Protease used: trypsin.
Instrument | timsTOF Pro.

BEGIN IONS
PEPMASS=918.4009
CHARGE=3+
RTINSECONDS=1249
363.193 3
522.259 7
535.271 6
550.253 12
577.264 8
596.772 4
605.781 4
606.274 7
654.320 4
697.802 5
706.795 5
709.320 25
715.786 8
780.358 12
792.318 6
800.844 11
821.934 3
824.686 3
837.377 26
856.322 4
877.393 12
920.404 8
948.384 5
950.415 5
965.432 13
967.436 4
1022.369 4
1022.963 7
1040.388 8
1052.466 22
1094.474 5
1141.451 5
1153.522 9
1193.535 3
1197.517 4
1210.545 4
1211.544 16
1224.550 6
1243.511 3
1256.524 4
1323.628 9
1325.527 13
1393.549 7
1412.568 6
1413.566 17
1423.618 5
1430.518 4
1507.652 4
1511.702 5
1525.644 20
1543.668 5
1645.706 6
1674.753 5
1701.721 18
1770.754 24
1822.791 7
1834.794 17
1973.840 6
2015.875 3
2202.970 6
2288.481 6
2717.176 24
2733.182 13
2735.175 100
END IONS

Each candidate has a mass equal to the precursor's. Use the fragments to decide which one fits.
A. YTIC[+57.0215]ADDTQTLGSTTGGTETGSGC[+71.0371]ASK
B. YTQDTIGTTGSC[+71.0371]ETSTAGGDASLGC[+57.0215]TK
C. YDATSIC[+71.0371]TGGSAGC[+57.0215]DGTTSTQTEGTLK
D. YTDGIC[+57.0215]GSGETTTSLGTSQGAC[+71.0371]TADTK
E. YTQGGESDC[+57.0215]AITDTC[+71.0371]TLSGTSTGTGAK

The peptide is YTDGIC[+57.0215]GSGETTTSLGTSQGAC[+71.0371]TADTK (D). Per candidate, the matched b and y ions number 0 for A, 2 for B, 1 for C, 20 for D and 0 for E.

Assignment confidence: 90%
Interpreted peaks: 837.377 y8 | 709.320 y6 | 1770.754 b18-H2O | 1052.466 y10 | 1525.644 b15-H2O | 1701.721 b17 | 965.432 y9 | 1325.527 b13-H2O | 780.358 y7 | 550.253 b5 | 1153.522 y11 | 1323.628 y13 | 577.264 y11^2 | 1040.388 b10 | 522.259 a5 | 1973.840 b20 | 535.271 y5 | 1412.568 b14-H2O | 1141.451 b11 | 1543.668 b15 | 1511.702 y15 | 950.415 y19^2 | 596.772 y12-H2O^2 | 1210.545 y12 | 1022.369 b10-H2O | 605.781 y12^2 | 363.193 y3